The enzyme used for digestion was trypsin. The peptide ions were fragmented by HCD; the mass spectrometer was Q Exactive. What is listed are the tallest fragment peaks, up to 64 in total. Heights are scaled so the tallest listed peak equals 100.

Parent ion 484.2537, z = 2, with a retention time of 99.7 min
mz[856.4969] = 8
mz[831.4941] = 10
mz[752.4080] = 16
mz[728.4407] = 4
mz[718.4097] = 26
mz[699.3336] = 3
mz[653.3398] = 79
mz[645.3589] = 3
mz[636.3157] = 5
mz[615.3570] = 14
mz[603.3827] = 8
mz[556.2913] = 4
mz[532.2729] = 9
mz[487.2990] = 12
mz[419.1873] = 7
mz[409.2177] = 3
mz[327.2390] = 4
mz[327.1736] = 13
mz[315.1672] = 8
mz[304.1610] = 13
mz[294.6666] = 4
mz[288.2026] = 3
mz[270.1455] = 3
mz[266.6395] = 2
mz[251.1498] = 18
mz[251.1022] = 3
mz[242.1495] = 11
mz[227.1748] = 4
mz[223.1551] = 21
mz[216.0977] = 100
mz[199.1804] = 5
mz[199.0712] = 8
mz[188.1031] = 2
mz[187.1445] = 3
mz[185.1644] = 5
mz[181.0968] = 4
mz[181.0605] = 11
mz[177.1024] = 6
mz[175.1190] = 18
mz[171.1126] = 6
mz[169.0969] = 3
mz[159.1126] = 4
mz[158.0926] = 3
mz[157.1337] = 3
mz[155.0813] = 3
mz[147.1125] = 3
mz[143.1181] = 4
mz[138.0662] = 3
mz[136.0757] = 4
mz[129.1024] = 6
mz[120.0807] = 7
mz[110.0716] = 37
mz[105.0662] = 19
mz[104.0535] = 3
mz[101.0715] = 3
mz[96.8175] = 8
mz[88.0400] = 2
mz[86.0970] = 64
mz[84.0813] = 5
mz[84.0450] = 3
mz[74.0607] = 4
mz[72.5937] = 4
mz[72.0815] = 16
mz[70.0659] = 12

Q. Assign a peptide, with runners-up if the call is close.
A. SQVPAFYR [95%]

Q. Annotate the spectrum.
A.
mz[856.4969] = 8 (?)
mz[831.4941] = 10 (?)
mz[752.4080] = 16 (y6+)
mz[728.4407] = 4 (?)
mz[718.4097] = 26 (?)
mz[699.3336] = 3 (?)
mz[653.3398] = 79 (y5+)
mz[645.3589] = 3 (?)
mz[636.3157] = 5 (y5-NH3+)
mz[615.3570] = 14 (?)
mz[603.3827] = 8 (?)
mz[556.2913] = 4 (y4+)
mz[532.2729] = 9 (?)
mz[487.2990] = 12 (?)
mz[419.1873] = 7 (?)
mz[409.2177] = 3 (?)
mz[327.2390] = 4 (?)
mz[327.1736] = 13 (y5++)
mz[315.1672] = 8 (b3+)
mz[304.1610] = 13 (?)
mz[294.6666] = 4 (?)
mz[288.2026] = 3 (?)
mz[270.1455] = 3 (?)
mz[266.6395] = 2 (?)
mz[251.1498] = 18 (?)
mz[251.1022] = 3 (?)
mz[242.1495] = 11 (?)
mz[227.1748] = 4 (?)
mz[223.1551] = 21 (?)
mz[216.0977] = 100 (b2+)
mz[199.1804] = 5 (?)
mz[199.0712] = 8 (b2-NH3+)
mz[188.1031] = 2 (a2+)
mz[187.1445] = 3 (?)
mz[185.1644] = 5 (?)
mz[181.0968] = 4 (?)
mz[181.0605] = 11 (?)
mz[177.1024] = 6 (?)
mz[175.1190] = 18 (y1+)
mz[171.1126] = 6 (?)
mz[169.0969] = 3 (int PA)
mz[159.1126] = 4 (?)
mz[158.0926] = 3 (y1-NH3+)
mz[157.1337] = 3 (?)
mz[155.0813] = 3 (?)
mz[147.1125] = 3 (?)
mz[143.1181] = 4 (?)
mz[138.0662] = 3 (?)
mz[136.0757] = 4 (imm. Y)
mz[129.1024] = 6 (?)
mz[120.0807] = 7 (imm. F)
mz[110.0716] = 37 (?)
mz[105.0662] = 19 (?)
mz[104.0535] = 3 (?)
mz[101.0715] = 3 (imm. Q)
mz[96.8175] = 8 (?)
mz[88.0400] = 2 (?)
mz[86.0970] = 64 (?)
mz[84.0813] = 5 (?)
mz[84.0450] = 3 (imm. Q-NH3)
mz[74.0607] = 4 (?)
mz[72.5937] = 4 (?)
mz[72.0815] = 16 (imm. V)
mz[70.0659] = 12 (imm. P)

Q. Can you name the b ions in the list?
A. b2 and b3.

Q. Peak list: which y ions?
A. y1, y4, y5 and y6.